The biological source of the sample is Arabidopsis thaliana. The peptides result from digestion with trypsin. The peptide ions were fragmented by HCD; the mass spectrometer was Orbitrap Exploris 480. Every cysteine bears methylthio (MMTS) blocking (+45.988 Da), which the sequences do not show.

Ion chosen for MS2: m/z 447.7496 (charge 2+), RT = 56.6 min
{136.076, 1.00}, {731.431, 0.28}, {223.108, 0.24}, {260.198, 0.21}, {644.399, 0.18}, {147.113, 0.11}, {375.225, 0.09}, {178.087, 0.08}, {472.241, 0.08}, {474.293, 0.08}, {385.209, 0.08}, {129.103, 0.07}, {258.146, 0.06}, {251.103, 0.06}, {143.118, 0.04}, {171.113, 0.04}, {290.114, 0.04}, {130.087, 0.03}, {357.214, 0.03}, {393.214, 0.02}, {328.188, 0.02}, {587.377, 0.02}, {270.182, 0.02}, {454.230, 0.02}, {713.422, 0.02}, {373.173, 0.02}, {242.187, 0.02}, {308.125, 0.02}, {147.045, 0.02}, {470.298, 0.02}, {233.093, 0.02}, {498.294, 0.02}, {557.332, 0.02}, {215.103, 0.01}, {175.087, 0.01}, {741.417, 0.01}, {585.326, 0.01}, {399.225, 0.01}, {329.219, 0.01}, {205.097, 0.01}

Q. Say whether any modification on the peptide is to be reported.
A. No, nothing to report.

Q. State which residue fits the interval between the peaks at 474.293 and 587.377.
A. Delta = 113.084; match: leucine or isoleucine (L/I) (residue mass 113.084).

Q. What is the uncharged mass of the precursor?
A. It comes to 893.485 Da, via (m/z − 1.00728) × 2.

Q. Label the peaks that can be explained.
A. y1 = 147.113, y2 = 260.198, y3 = 375.225, y4 = 474.293, y5 = 587.377, y6 = 644.399, y7 = 731.431, b2 = 251.103, b3 = 308.125, y1-H2O = 129.103, y1-NH3 = 130.087, y2-H2O = 242.187, y3-H2O = 357.214, y7-H2O = 713.422, b2-H2O = 233.093, b3-H2O = 290.114, a2 = 223.108, int(GI-CO) = 143.118, int(GI) = 171.113, int(VD) = 215.103, int(SGI) = 258.146, int(GIV) = 270.182, int(IVD) = 328.188, int(GIVD) = 385.209, imm Y = 136.076

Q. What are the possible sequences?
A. YSGIVDIK
Match confidence: high

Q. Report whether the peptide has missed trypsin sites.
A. No missed sites.